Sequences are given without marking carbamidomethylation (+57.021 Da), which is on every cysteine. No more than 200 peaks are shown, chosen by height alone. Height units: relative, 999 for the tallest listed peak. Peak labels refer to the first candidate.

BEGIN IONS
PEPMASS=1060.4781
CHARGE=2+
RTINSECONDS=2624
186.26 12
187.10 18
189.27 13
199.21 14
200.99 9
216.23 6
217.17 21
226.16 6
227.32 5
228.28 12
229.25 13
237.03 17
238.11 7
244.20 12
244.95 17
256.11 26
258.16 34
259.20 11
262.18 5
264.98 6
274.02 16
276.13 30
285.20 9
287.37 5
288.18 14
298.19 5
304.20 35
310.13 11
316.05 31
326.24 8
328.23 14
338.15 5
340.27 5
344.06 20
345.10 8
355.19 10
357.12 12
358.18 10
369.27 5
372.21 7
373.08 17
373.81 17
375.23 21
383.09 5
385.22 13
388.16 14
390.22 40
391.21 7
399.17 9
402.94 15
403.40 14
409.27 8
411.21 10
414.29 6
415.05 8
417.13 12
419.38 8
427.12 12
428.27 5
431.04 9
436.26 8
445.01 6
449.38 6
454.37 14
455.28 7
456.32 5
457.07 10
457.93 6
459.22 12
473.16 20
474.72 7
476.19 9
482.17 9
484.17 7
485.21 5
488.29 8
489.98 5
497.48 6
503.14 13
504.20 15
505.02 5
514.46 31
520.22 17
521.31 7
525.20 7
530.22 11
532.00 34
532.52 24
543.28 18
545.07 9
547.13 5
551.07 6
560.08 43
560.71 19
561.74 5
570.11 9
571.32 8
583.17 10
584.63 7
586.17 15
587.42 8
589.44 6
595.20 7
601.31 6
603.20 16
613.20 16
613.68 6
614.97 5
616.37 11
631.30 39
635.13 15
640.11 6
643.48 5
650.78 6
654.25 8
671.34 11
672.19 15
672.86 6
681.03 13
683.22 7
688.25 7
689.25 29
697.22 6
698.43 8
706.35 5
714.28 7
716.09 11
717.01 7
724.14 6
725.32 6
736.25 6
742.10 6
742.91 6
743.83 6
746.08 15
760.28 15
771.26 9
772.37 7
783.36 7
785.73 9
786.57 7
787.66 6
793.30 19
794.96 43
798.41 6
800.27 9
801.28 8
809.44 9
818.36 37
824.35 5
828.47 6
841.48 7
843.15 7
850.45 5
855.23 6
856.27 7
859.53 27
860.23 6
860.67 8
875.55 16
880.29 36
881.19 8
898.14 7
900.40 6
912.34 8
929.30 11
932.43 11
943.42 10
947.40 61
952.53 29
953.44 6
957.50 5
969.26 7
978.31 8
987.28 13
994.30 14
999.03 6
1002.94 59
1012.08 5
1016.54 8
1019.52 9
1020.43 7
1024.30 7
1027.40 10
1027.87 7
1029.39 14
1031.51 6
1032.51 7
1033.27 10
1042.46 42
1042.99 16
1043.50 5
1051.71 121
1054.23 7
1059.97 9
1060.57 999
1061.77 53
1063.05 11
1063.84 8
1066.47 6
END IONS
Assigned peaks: y2 +EK (276.13), y3 +N (390.22), y4 +L (503.14), y5 +G (560.08), y6 +E (689.25), y7 +E (818.36), y8 +E (947.40), y12++ (681.03), y14++ +VE (794.96), y15++ +E (859.53), y18++ +TGE (1002.94), b2 +DT (217.17), b3 +G (274.02), b5 +EE (532.00), b6 +V (631.30), b7 +E (760.28), b9 +DG (932.43), y5-NH3 (543.28), y6-H2O (671.34), b2-H2O (199.21), b3-H2O (256.11), b4-H2O (385.22), b6-H2O (613.20), b10-H2O (1042.46), a4 (375.23), a5 (504.20), a6 (603.20), p-H2O++ (1051.71), y3 isotope (391.21)
Candidate: DTGEEVEDGKIEEEGLNEK 0.99
Modified residues: none; Molecular formula: C86H138N22O40; Theoretical neutral mass: 2118.9441 Da; Mass error: -1.1 ppm; Matched intensity: 24%; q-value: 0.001; Source protein: High mobility group nucleosome-binding domain-containing protein 5 (Hmgn5, Q9JL35); Protein positions: 143-161; Species: Mus musculus; Precursor neutral mass: 2118.942 Da; Order not fixed by the main ion series: D8-G9, K10-I11, E18-K19

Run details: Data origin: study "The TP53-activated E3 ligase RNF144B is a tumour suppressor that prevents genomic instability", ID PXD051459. The sample was prepared from Mus musculus. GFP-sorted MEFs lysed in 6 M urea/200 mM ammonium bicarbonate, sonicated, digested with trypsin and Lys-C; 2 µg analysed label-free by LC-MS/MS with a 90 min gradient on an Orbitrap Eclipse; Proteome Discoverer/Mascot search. Sample conditions: material: oncogene-expressing (E1A, HRas G12V) mouse embryonic fibroblasts; genotype: Rnf144b knockdown (shRNA); medium: DMEM with 10% FBS. Digestion: trypsin. Acquisition: HCD on Orbitrap Eclipse. Fragment tolerance: 0.5 m/z.